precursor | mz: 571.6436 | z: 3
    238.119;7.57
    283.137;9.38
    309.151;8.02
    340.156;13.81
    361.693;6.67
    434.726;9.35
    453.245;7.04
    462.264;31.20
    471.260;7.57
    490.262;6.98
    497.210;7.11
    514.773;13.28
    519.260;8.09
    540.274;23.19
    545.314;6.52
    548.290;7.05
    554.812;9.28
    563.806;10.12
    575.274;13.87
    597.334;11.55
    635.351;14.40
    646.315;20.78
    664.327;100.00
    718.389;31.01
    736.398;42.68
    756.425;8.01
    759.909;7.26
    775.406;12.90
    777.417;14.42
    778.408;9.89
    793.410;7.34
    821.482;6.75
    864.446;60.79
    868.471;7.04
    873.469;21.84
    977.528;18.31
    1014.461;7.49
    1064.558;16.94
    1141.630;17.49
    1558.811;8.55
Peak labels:
462.264  y4+
664.327  y6+ +SD
777.417  y7+ +I
864.446  y8+ +S
977.528  y9+ +L
1064.558  y10+ +S
736.398  b8+
646.315  y6-H2O+
519.260  b6-NH3+
718.389  b8-H2O+
453.245  internal PGQGL
Peptide: PVPGQGLSLSISDSSIR
How sure: 90%
Elemental formula: C73H125N21O26 | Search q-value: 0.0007 | Source protein: Lipopolysaccharide-binding protein (LBP, P18428) | Position in protein: 95-111 | Taxon: Homo sapiens | Precursor neutral mass: 1711.909 Da | Order taken from the database: P1-L7, S12-D13, S14-R17

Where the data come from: The biological source of the sample is Homo sapiens. Protease: trypsin. MS instrument: timsTOF Pro. Fragment peaks have been charge-reduced to 1+ wherever their charge could be determined.